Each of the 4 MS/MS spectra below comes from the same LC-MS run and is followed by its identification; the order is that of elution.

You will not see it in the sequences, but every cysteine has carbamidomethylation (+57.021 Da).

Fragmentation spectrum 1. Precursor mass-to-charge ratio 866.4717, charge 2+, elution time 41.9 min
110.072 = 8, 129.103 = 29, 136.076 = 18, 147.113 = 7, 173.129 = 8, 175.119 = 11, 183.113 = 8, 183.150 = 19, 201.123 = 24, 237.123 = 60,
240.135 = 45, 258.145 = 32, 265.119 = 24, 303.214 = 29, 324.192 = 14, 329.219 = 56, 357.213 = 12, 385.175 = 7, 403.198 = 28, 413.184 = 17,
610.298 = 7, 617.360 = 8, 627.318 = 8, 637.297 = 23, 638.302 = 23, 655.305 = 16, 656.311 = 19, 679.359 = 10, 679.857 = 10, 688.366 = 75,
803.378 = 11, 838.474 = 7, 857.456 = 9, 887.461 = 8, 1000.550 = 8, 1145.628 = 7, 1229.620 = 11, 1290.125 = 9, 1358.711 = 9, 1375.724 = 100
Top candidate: VTGVPGTEFVQKLNDK
Probability: 90%
Chemical formula: C77H126N20O25
Calculated monoisotopic mass: 1730.9203 Da
Bonds covered: 5 of 15
Peak labels:
y1-18 129.103
y1 147.113
a2 173.129
b2-18 183.113
b2 201.123
b3-18 240.135
b3 258.145
a4 329.219
b4 357.213
internal PGTE 385.175
y5 617.360
y12-18^2+ 679.359
y12-17^2+ 679.857
y12^2+ 688.366
p-18^2+ 857.456
y12 1375.724

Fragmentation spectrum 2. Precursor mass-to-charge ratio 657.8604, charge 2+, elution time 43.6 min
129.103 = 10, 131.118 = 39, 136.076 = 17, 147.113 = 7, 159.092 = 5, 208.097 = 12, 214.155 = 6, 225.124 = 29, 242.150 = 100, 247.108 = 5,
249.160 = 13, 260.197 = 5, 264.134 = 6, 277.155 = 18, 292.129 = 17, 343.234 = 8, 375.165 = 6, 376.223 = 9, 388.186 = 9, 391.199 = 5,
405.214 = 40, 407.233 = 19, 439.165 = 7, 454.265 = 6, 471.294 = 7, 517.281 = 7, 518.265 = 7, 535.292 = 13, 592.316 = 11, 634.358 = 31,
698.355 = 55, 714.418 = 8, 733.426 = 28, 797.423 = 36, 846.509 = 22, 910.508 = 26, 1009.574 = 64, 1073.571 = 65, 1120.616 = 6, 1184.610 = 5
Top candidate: IQYLVYQM(ox)LK
Probability: 99%
Chemical formula: C62H99N13O16S
Calculated monoisotopic mass: 1313.7053 Da
Bonds covered: 8 of 9
Peak labels:
y1-18 129.103
imm(Y) 136.076
y1 147.113
a2 214.155
b2-17 225.124
b2 242.150
internal YL-28 249.160
y2 260.197
internal QY-28 264.134
internal YL 277.155
internal QY 292.129
y3-64 343.234
internal YLV 376.223
b3-17 388.186
internal VYQ 391.199
b3 405.214
y3 407.233
internal YQM(ox) 439.165
y4-64 471.294
y4-18 517.281
y4-17 518.265
y4 535.292
y5-64 634.358
y5 698.355
y6-64 733.426
y6 797.423
y7-64 846.509
y7 910.508
y8-64 1009.574
y8 1073.571
y9-17 1184.610

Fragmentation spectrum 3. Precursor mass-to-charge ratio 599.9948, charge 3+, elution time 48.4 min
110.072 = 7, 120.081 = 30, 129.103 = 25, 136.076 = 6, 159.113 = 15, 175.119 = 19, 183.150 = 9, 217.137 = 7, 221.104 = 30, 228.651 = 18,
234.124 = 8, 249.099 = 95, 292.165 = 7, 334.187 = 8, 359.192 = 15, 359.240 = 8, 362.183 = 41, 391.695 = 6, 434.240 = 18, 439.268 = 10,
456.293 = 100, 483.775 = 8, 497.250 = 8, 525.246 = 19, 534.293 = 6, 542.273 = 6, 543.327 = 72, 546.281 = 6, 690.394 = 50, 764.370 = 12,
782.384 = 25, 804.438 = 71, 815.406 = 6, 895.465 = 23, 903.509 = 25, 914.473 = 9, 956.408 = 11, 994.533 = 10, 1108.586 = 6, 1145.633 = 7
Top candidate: (pyro)-QHIYKEIVNFSPIAR
Probability: 99%
Chemical formula: C84H128N22O22
Calculated monoisotopic mass: 1796.9574 Da
Bonds covered: 12 of 14
Peak labels:
imm(H) 110.072
imm(F) 120.081
imm(Y) 136.076
y1 175.119
a2 221.104
y4^2+ 228.651
b2 249.099
internal YK 292.165
a3 334.187
y3 359.240
b3 362.183
b6^2+ 391.695
y4-17 439.268
y4 456.293
a4 497.250
b4 525.246
internal IYKE 534.293
y5 543.327
b9-17^2+ 546.281
y6 690.394
b6-18 764.370
b6 782.384
y7 804.438
b7 895.465
y8 903.509
b8 994.533
b9 1108.586
y10 1145.633

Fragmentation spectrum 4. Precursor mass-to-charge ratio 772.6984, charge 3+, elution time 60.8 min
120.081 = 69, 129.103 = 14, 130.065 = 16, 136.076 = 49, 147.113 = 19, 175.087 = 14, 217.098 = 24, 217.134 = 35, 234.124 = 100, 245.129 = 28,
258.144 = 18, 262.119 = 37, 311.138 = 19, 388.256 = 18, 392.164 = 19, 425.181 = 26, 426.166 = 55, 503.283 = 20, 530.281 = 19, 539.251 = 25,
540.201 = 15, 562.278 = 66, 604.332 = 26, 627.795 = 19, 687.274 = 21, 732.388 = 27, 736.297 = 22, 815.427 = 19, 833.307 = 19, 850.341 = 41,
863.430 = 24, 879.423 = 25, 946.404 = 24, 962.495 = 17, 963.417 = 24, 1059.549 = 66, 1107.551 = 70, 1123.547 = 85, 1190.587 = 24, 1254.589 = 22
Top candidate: NFYDFYLVMPFM(ox)QTDLQK
Probability: 95%
Chemical formula: C109H154N22O30S2
Calculated monoisotopic mass: 2315.0643 Da
Bonds covered: 13 of 17
Peak labels:
imm(F) 120.081
y1-18 129.103
imm(Y) 136.076
y1 147.113
internal PF-28 217.134
a2 234.124
internal PF 245.129
y2-17 258.144
b2 262.119
internal FY 311.138
y3 388.256
internal PFM(ox) 392.164
b3 425.181
internal FYD 426.166
y4 503.283
y9-64^2+ 530.281
internal DFYL 539.251
y9^2+ 562.278
y5 604.332
y10^2+ 627.795
b5 687.274
y6 732.388
internal PFM(ox)QTD 736.297
y7-64 815.427
b6-17 833.307
b6 850.341
y7 879.423
b7-17 946.404
y8-64 962.495
b7 963.417
y9-64 1059.549
y9 1123.547
y10-64 1190.587
y10 1254.589

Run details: The sample originates from Homo sapiens. Protease used: trypsin. For these spectra the fragmentation method was HCD.